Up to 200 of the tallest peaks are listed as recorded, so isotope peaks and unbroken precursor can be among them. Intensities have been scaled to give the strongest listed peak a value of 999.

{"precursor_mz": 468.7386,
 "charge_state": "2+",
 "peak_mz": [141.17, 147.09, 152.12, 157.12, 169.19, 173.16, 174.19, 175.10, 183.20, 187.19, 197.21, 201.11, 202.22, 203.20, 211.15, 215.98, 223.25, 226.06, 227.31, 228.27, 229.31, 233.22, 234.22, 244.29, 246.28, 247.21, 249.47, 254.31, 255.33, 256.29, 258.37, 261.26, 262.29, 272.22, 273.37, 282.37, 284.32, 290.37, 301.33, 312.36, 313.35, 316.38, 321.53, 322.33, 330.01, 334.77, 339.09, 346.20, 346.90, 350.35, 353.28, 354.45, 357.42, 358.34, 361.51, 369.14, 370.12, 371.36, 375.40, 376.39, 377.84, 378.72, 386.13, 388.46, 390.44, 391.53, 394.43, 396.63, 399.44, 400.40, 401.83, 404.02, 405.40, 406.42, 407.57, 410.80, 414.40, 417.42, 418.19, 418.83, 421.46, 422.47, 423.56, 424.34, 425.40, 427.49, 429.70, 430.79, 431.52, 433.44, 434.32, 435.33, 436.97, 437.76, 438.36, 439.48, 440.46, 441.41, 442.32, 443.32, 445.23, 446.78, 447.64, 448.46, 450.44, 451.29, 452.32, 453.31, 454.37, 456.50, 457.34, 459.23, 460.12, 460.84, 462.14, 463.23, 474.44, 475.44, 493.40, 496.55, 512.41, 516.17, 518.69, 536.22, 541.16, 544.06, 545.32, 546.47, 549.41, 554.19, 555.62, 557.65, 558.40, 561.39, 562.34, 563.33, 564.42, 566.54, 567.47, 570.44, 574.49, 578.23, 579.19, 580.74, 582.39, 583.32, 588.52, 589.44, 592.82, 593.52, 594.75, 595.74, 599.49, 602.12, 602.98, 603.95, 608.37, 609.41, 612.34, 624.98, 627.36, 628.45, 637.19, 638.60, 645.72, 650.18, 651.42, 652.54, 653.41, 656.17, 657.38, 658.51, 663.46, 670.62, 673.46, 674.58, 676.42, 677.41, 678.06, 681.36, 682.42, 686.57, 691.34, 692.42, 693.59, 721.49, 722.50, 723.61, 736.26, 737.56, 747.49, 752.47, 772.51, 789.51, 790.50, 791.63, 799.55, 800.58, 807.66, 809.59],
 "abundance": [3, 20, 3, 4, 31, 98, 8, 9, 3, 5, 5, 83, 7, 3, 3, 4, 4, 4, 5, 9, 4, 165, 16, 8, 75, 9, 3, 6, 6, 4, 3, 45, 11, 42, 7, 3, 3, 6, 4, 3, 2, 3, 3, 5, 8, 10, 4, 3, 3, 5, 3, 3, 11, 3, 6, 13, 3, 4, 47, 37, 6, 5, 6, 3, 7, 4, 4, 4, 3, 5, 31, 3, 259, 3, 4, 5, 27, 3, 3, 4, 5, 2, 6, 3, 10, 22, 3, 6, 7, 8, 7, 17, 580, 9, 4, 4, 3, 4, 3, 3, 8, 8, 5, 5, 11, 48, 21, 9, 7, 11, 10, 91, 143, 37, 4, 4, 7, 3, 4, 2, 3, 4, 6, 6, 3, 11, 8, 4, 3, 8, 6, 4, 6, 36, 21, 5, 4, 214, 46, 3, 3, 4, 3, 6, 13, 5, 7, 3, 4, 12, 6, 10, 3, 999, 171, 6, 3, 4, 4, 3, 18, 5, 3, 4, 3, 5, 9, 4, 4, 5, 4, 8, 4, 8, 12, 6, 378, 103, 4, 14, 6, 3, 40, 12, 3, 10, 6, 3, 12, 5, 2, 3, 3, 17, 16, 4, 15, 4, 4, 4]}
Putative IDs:
1. M[Oxidation]IDSVEVK (high)
Modified residues: oxidation on M1 | Molecular formula: C39H69N9O15S | Calculated mass: 935.4634 Da | Precursor error: -0.8 ppm | Matched intensity: 23% | Bonds covered: 4 of 7 | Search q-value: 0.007 | Precursor neutral mass: 935.463 Da | Order not fixed by the main ion series: M1-I2, S4-V5, V7-K8
Ion assignments: 676.42 is y6 | 233.22 is a2 | 460.12 is parent-H2O²⁺ | 677.41 is y6 iso1 | 246.28 is y2 | 375.40 is y3 | 261.26 is b2 | 272.22 is y5-H2O²⁺ | 691.34 is b6 | 561.39 is y5 | 562.34 is b5 | 692.42 is b6 iso1 | 563.33 is b5 iso1

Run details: Species listed for the study: Bathymodiolus thermophilus and Bathymodiolus azoricus. The proteins underwent trypsin digestion. Low-resolution MS/MS; allow 0.5 m/z on fragment masses.